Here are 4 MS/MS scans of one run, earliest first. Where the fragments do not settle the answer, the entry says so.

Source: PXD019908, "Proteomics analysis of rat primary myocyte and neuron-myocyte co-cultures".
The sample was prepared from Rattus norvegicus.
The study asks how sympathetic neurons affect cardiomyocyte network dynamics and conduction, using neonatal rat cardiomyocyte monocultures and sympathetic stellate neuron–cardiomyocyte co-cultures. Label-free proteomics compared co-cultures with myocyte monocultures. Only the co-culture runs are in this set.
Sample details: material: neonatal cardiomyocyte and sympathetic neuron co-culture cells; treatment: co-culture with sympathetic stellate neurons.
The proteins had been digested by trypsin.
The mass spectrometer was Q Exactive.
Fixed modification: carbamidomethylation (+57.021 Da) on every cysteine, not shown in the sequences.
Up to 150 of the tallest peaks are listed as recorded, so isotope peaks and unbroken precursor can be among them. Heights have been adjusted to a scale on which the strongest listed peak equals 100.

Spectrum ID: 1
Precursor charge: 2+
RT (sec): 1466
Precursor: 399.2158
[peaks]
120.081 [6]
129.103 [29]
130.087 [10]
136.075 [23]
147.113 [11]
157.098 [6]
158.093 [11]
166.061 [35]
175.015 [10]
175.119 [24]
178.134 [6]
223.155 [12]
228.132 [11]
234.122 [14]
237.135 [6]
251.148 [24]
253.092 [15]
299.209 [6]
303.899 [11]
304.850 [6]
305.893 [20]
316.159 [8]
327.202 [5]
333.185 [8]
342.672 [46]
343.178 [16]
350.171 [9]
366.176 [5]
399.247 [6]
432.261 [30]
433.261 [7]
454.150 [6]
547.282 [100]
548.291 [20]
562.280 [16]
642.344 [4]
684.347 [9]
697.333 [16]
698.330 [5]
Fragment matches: 175.119 y1, 432.261 y4, 547.282 y5, 684.347 y6, 342.672 y6²⁺, 251.148 b2, 366.176 b3, 158.093 y1-NH3, 223.155 a2, 129.103 int. VG-CO, 157.098 int. VG, 253.092 int. HD, 433.261 y4+i
Match: LHDTVGR
ID confidence: leaning

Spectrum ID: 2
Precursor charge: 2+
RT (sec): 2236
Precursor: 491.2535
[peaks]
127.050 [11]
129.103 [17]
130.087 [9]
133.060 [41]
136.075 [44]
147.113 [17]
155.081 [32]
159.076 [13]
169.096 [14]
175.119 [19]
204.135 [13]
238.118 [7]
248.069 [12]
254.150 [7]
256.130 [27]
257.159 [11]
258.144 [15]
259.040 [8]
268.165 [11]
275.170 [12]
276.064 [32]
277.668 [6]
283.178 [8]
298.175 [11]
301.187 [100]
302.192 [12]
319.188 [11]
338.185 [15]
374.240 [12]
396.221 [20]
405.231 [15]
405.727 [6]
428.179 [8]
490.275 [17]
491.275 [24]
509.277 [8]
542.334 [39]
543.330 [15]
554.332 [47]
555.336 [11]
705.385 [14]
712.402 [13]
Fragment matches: 147.113 y1, 204.135 y2, 301.187 y3, 554.332 y6, 277.668 y6²⁺, 712.402 y8, 405.231 y9²⁺, 428.179 b5, 129.103 y1-H2O, 130.087 y1-NH3, 283.178 y3-H2O, 319.188 y7-H2O²⁺, 396.221 y9-H2O²⁺, 238.118 int. PGT-H2O, 254.150 int. PGV, 256.130 int. PGT, 509.277 int. PGTPGV, 302.192 y3+i, 555.336 y6+i
Match: GDPGTPGVPGK
ID confidence: fairly confident
Modified residues: none
Calculated mass: 980.4927 Da
Share of listed intensity explained: 45%
Bonds covered: 6 of 10

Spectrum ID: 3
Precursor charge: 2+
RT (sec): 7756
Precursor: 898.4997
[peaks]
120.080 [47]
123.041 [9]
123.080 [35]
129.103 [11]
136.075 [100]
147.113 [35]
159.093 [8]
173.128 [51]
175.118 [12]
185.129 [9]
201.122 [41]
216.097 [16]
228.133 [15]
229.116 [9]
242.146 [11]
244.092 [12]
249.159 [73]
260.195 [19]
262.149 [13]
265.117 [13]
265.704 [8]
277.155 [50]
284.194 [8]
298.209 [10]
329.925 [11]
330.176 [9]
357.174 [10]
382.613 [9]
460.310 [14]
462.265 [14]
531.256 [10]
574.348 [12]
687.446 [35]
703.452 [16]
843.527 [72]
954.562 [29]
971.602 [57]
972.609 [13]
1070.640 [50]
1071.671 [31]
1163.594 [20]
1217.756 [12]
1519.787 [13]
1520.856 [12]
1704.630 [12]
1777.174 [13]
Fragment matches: -
Match: unassigned

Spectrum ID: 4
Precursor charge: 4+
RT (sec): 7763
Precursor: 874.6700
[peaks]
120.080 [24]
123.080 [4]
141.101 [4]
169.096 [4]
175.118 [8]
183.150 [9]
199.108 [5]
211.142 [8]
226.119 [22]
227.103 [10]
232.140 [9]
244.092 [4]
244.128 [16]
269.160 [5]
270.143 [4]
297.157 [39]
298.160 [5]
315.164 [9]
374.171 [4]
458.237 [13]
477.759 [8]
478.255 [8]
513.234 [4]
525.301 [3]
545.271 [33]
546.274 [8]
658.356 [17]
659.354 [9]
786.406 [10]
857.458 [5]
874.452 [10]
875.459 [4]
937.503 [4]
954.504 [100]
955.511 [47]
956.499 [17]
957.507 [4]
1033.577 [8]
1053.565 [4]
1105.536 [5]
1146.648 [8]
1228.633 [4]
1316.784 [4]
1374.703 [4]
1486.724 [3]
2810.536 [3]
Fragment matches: -
Match: none found